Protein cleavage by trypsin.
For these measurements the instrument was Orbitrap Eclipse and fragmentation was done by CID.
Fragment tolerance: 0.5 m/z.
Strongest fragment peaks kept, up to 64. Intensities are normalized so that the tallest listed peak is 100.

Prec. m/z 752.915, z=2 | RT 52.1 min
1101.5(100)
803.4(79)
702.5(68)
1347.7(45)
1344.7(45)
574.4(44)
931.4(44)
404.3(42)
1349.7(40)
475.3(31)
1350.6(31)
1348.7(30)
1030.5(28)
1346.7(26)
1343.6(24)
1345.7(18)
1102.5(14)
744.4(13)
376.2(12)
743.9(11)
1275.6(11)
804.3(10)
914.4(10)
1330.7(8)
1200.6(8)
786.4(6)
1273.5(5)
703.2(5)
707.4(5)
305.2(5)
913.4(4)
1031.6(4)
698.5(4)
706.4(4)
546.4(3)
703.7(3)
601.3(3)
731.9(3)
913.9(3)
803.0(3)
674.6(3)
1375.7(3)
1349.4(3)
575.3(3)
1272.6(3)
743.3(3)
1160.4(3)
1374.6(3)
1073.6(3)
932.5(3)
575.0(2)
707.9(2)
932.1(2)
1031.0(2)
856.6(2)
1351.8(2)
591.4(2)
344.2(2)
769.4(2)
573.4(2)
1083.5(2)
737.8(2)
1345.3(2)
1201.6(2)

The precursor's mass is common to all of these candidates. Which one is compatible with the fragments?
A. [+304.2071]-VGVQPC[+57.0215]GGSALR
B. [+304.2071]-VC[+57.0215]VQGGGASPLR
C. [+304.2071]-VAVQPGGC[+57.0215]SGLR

Candidate C. Matching the b and y ions to the spectrum gives 3 for A, 3 for B and 14 for C.

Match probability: 0.99
Peak annotations: 1101.5 -> y11; 803.4 -> y8; 702.5 -> b4; 574.4 -> b3; 931.4 -> y9; 404.3 -> b1; 475.3 -> b2; 1030.5 -> y10; 1102.5 -> y11 isotope; 376.2 -> a1; 743.9 -> parent-H2O++; 804.3 -> y8 isotope; 914.4 -> y9-NH3; 1330.7 -> b11; 1200.6 -> b10-NH3; 786.4 -> y8-NH3; 706.4 -> y7; 546.4 -> a3; 674.6 -> a4; 1073.6 -> b8; 856.6 -> b6; 1083.5 -> y11-H2O; 1201.6 -> b10-NH3 isotope